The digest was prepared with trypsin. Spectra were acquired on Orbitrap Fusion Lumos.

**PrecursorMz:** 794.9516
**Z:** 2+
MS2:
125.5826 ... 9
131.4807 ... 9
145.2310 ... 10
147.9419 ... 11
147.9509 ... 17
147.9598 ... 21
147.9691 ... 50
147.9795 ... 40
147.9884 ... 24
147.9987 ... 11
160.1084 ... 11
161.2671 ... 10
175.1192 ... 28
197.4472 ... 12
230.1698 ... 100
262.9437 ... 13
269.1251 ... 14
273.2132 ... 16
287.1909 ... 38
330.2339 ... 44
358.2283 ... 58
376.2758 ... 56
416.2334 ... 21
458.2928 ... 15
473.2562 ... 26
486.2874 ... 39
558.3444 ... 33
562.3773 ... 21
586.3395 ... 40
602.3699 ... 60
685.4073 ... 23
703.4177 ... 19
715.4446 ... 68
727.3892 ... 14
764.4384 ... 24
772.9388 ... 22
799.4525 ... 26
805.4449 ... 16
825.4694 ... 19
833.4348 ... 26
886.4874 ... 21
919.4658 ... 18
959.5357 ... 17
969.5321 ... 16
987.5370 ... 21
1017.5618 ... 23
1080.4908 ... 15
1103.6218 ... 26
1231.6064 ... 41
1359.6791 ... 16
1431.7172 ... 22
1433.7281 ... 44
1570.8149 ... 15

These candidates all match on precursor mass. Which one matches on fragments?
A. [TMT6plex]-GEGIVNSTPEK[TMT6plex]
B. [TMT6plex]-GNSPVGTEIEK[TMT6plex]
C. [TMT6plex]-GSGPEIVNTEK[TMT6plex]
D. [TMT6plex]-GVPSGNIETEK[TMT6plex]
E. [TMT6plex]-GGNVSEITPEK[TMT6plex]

The answer is A. The counts of b and y ions that match are 11 for A, 2 for B, 2 for C, 2 for D and 6 for E.

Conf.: 0.99
What each peak is: 376.2758 y1, 602.3699 y3, 703.4177 y4, 287.1909 b1, 416.2334 b2, 473.2562 b3, 586.3395 b4, 685.4073 b5, 799.4525 b6, 886.4874 b7, 987.5370 b8, 558.3444 a4, 959.5357 a8, 230.1698 cleaved tag